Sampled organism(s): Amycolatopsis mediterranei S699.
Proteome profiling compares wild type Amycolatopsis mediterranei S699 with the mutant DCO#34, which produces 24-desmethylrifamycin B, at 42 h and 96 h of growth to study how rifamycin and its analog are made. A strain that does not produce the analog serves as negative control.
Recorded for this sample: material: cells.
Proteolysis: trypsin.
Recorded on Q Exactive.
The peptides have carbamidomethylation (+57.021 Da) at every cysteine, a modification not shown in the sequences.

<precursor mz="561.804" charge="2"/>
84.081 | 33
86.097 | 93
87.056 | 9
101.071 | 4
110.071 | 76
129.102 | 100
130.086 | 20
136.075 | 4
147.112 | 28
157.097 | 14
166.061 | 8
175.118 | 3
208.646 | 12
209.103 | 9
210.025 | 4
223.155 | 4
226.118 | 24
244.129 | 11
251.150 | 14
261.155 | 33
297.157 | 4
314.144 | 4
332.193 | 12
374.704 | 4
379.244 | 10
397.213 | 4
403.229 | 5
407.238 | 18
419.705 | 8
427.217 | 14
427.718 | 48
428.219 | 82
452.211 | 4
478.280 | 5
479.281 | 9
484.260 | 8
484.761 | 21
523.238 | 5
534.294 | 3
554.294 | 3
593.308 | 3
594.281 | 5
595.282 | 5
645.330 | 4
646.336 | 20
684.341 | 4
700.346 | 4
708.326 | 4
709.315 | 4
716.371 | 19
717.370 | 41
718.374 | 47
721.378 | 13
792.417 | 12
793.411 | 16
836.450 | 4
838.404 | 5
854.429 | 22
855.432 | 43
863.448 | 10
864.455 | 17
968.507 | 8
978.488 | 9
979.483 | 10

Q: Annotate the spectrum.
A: y1 +K 147.112 | y2 +N 261.155 | y3 +A 332.193 | y4 +A 403.229 | y6 +NQ 645.330 | y7 +A 716.371 | y8++ +H 427.217 | b2 +GV 157.097 | b4 +IH 407.238 | b5 +A 478.280 | y1-NH3 130.086 | y2-NH3 244.129 | a2 129.102 | a4 379.244 | int(HA) 209.103 | int(IH-CO) 223.155 | int(IH) 251.150 | int(ANQ) 314.144 | imm K-NH3 84.081 | imm L/I 86.097 | imm N 87.056 | imm Q 101.071 | imm H 110.071

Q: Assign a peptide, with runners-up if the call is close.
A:
* GVIHANQAANK - 99%

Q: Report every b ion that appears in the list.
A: b2, b4 and b5.

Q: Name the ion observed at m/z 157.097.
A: Peak m/z 157.097 -> b2: the first 2 residues (GV), charge 1+.

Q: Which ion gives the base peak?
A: The ion at m/z 129.102 is a2, corresponding to the first 2 residues (GV), charge 1+, minus CO.

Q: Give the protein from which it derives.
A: Small ribosomal subunit protein bS20 (rpsT, A0A9R0P2Y6), residues 65 to 75.